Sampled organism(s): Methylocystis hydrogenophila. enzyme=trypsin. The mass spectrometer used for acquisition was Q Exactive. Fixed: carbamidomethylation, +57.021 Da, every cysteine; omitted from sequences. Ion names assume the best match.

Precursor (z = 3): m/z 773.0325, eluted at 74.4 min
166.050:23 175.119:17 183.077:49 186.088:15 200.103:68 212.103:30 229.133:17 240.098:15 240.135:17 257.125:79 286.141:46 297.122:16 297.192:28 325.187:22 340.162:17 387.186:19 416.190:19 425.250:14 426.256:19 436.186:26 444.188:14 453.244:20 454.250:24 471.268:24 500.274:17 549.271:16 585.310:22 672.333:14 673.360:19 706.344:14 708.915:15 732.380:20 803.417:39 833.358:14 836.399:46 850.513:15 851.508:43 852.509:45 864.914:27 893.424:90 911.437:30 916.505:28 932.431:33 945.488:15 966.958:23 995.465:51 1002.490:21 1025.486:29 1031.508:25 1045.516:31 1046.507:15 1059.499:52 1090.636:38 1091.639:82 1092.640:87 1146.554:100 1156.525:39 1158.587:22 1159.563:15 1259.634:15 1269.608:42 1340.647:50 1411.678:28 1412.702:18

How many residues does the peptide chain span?
The peptide is 22 residues long.

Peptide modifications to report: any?
No, none to report.

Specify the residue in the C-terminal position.
The residue is lysine (K).

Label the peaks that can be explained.
y3 +CEK	436.186
y4 +L	549.271
y7 +HPQ	911.437
y8 +N	1025.486
y9 +M	1156.525
y10 +L	1269.608
y11 +A	1340.647
y12 +A	1411.678
y12(2+)	706.344
y14(2+) +PY	836.399
y15(2+) +G	864.914
y16(2+) +G	893.424
y17(2+) +F	966.958
y18(2+) +G	995.465
y20(2+) +GA	1059.499
b2 +AQ	200.103
b3 +G	257.125
b2-NH3	183.077
b3-NH3	240.098
a3	229.133
internal GAG	186.088
internal GGP	212.103

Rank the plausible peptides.
AQGAGFGGPYAALMNHPQLCEK
Est. probability: 99%

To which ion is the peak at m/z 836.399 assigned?
m/z 836.399 represents y14(2+), namely the last 14 residues (PYAALMNHPQLCEK), charge 2+.

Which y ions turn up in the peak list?
y3, y4, y7, y8, y9, y10, y11, y12, y14, y15, y16, y17, y18 and y20.